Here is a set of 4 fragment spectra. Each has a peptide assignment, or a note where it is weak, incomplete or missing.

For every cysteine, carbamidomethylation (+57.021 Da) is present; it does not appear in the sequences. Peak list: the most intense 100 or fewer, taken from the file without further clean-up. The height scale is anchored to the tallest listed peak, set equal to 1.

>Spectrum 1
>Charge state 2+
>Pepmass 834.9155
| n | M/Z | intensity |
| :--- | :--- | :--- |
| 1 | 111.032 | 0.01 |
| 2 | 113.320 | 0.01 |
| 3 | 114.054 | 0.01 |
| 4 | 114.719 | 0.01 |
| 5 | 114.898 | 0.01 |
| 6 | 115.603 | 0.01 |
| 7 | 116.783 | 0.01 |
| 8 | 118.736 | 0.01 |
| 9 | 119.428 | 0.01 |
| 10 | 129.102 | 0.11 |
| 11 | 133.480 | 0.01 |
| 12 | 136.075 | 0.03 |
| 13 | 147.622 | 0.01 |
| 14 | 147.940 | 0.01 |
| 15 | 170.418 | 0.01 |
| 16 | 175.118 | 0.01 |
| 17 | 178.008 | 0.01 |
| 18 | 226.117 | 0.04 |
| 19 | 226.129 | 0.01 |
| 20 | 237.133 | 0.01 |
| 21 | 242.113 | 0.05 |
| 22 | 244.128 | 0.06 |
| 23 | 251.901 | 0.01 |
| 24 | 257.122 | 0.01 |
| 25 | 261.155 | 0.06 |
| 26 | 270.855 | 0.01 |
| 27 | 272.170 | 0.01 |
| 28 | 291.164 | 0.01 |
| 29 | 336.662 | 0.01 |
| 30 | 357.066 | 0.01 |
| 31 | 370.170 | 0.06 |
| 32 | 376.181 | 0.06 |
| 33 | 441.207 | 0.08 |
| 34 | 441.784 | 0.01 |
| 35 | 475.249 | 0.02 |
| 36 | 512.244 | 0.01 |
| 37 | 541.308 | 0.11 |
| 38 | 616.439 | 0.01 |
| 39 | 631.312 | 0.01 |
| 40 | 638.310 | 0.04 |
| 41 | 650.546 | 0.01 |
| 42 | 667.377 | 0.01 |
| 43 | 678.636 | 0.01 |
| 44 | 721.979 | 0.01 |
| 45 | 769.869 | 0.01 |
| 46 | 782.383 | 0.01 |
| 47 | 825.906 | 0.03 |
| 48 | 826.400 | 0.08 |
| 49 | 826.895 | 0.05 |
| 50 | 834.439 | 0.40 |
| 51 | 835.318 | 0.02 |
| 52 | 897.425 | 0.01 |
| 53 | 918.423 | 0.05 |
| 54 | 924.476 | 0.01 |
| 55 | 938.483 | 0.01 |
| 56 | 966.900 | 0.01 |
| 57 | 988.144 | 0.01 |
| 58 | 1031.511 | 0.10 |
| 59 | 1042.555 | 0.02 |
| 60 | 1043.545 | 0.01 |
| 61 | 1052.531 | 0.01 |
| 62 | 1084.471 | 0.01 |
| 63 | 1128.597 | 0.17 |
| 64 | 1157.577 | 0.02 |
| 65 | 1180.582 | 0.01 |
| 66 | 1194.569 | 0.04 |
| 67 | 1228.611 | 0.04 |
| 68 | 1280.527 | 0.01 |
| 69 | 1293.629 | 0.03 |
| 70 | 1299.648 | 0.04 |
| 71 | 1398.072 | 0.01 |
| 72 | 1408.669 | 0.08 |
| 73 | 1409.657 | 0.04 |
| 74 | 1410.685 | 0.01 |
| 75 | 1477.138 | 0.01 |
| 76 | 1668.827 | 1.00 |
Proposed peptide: EEPRYISVGYVDNK
Match confidence: 90%
Annotated peaks: y1-H2O (129.102), b9 (1031.511), b12 (1408.669), p-NH3²⁺ (826.400), y3 (376.181), y2-NH3 (244.128), y2 (261.155), p-NH3²⁺ iso1 (826.895), b10 (1194.569), y5 (638.310), p-H2O²⁺ (825.906), imm(Y) (136.075), y4 (475.249), y10 (1157.577), b4 (512.244)

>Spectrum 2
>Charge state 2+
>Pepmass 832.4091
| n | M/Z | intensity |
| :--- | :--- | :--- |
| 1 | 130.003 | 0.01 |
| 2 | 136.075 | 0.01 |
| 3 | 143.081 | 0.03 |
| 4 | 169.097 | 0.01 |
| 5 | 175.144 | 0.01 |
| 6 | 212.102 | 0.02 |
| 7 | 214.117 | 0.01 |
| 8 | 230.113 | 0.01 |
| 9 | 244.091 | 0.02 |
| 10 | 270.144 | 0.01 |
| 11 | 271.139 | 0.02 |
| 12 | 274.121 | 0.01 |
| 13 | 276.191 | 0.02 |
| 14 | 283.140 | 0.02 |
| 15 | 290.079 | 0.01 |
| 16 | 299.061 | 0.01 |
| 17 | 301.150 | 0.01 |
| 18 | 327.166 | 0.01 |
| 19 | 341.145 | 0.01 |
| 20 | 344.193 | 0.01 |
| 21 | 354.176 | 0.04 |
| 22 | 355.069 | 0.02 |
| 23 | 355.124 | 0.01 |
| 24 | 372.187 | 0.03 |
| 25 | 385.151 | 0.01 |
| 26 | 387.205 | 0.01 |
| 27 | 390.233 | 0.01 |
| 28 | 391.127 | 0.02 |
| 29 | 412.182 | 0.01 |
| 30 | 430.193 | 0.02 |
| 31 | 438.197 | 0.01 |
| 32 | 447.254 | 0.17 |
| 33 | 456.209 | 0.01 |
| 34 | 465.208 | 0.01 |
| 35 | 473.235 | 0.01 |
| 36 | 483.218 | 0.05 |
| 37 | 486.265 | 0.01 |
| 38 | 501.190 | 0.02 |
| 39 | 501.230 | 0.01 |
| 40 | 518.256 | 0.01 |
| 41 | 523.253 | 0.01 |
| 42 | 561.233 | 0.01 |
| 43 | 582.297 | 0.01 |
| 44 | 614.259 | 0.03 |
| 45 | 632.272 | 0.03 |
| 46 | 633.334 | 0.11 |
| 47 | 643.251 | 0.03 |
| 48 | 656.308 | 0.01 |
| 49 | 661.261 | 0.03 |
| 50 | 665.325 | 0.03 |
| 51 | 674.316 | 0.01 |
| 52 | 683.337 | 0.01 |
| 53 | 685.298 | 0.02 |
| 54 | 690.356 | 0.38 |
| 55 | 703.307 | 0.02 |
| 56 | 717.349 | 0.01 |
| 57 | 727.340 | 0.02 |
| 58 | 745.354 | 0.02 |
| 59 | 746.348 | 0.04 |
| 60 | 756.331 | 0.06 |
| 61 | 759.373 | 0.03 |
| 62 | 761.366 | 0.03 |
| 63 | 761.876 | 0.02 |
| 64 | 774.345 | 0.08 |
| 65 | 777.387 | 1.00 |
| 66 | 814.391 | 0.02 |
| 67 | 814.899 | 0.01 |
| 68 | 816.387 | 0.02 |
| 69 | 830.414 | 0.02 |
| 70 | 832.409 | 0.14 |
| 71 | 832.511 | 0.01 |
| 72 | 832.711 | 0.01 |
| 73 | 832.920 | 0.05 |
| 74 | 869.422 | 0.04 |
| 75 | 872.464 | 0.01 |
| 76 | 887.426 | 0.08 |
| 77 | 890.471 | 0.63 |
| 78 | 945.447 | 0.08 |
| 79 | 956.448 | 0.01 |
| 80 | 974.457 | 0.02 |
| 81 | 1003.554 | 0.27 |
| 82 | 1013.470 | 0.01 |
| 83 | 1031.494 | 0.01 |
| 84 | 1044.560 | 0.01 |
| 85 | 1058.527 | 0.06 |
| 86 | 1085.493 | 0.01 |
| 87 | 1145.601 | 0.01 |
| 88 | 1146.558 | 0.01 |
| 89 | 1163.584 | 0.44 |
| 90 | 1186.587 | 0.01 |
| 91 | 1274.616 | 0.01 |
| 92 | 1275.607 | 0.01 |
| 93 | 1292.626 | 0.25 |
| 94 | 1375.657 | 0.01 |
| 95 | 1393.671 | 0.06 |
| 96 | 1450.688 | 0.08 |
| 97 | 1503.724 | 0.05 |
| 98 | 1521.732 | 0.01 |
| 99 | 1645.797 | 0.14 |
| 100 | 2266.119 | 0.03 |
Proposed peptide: unidentified

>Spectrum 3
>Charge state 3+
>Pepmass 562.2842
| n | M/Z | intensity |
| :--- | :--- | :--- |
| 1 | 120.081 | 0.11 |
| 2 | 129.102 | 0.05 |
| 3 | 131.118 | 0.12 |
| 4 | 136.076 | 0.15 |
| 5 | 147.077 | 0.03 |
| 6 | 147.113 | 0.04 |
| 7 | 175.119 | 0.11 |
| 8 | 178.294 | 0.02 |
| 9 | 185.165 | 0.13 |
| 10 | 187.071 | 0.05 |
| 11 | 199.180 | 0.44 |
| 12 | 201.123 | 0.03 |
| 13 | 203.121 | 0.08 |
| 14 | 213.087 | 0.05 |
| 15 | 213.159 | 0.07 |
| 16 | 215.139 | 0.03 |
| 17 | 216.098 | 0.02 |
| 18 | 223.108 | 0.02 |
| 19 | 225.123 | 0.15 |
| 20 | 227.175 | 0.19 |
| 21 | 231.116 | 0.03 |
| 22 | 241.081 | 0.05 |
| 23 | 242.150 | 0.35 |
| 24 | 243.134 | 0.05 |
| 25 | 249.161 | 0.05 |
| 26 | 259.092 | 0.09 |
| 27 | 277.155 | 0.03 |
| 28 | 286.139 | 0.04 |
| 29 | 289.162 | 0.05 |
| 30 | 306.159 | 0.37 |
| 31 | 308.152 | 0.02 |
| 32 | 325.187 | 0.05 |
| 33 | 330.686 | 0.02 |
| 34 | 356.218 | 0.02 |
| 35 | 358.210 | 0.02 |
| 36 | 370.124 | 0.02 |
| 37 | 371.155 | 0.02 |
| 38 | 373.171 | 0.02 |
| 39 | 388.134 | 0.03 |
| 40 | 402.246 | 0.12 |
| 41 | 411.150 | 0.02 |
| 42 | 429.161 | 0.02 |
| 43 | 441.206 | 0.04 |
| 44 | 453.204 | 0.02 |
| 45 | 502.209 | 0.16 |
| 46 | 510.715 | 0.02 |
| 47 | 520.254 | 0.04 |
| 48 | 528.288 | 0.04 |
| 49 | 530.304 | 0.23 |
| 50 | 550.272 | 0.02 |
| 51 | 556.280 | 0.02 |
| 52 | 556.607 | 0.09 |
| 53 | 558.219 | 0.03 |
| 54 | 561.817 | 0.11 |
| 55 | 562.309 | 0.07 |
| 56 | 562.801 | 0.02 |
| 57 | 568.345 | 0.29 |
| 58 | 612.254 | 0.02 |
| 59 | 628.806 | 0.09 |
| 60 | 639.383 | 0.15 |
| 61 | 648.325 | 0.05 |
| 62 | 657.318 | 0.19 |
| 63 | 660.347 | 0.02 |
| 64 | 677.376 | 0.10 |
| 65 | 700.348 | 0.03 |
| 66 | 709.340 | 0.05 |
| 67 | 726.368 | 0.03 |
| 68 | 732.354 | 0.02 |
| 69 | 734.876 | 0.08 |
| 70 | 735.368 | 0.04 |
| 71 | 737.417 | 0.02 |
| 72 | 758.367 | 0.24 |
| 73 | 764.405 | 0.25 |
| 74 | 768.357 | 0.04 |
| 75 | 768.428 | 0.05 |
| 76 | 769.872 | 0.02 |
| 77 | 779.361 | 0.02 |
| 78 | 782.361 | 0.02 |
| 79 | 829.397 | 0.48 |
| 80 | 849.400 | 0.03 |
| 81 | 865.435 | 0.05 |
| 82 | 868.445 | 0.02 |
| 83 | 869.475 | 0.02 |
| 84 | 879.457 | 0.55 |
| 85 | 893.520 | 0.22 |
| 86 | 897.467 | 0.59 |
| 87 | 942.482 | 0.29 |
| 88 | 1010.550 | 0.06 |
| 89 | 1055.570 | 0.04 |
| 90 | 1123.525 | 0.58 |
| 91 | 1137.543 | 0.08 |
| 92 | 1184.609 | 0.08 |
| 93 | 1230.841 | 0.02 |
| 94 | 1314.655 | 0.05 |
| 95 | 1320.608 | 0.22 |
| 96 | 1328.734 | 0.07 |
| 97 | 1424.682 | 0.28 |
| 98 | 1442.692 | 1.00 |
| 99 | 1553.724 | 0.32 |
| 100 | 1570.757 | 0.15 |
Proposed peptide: LQEEELLATHVDMR with an M+1 precursor
Match confidence: 99%
Annotated peaks: y12 (1442.692), y7 (829.397), y2 (306.159), b2 (242.150), y13-NH3 (1553.724), y8 (942.482), y12-H2O (1424.682), y6 (758.367), y5 (657.318), y13 (1570.757), b2-NH3 (225.123), y1 (175.119), y10 (1184.609), y11-H2O²⁺ (648.325), y9²⁺ (528.288), y4 (520.254), y9 (1055.570), internal EEE (388.134), internal EEE-H2O (370.124), p-NH3³⁺ (556.280), b5-NH3 (612.254), internal ELL (356.218)

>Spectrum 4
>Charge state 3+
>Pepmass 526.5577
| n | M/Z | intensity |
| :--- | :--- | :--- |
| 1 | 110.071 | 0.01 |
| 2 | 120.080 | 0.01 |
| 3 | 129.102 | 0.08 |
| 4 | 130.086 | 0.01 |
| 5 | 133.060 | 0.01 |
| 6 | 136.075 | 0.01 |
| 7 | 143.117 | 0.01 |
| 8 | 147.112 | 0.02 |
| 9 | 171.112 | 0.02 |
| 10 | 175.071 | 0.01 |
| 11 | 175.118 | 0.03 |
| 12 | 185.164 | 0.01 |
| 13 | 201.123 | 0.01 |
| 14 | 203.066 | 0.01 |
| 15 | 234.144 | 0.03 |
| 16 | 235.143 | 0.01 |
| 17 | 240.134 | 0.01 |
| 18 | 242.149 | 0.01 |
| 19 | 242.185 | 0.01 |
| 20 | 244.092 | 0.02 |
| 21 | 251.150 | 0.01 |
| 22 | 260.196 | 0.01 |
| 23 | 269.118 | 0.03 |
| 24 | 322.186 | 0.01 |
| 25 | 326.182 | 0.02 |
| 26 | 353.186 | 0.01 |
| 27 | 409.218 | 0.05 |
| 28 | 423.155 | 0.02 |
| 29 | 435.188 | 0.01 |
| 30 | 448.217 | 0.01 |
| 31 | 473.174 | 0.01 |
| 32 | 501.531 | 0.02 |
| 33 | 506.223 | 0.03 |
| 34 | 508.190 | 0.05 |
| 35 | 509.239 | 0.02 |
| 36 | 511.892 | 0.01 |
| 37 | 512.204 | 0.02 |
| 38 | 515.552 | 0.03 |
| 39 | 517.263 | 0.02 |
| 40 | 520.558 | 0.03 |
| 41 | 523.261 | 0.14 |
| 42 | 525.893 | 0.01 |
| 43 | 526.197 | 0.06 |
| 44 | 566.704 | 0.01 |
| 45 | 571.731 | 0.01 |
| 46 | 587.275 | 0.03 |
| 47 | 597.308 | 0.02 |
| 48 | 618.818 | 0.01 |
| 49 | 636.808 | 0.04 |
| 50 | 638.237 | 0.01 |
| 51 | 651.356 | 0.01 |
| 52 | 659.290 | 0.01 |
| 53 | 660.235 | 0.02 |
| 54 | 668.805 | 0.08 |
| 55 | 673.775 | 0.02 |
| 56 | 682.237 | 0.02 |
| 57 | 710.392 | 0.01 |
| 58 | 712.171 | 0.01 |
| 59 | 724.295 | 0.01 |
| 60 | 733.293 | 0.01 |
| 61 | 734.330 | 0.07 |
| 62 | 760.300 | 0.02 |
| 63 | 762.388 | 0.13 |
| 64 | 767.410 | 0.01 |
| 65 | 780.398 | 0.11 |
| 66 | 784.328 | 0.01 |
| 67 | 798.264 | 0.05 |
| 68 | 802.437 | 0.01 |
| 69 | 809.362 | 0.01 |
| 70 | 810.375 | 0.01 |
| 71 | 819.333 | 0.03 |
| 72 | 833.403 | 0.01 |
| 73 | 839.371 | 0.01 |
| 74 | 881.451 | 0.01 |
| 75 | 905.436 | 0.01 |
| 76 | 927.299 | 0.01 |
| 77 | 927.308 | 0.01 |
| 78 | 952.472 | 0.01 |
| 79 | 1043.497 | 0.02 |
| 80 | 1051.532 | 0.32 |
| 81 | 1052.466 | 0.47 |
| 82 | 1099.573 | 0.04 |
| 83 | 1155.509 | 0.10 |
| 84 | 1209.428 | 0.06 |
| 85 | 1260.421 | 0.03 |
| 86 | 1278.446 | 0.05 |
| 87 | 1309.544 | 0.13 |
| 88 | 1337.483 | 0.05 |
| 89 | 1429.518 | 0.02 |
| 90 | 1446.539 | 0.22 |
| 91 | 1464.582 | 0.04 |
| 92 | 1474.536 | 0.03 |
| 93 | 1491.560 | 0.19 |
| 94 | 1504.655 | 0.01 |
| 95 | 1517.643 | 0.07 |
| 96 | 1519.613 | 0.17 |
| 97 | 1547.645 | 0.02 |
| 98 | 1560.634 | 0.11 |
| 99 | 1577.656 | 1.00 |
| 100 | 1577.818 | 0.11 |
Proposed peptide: none found

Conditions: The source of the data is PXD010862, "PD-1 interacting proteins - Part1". The sample analysed here came from Mus musculus. Digestion: trypsin. Mass spectrometer used: Orbitrap Fusion Lumos. Fragment peaks have been charge-reduced to 1+ wherever their charge could be determined.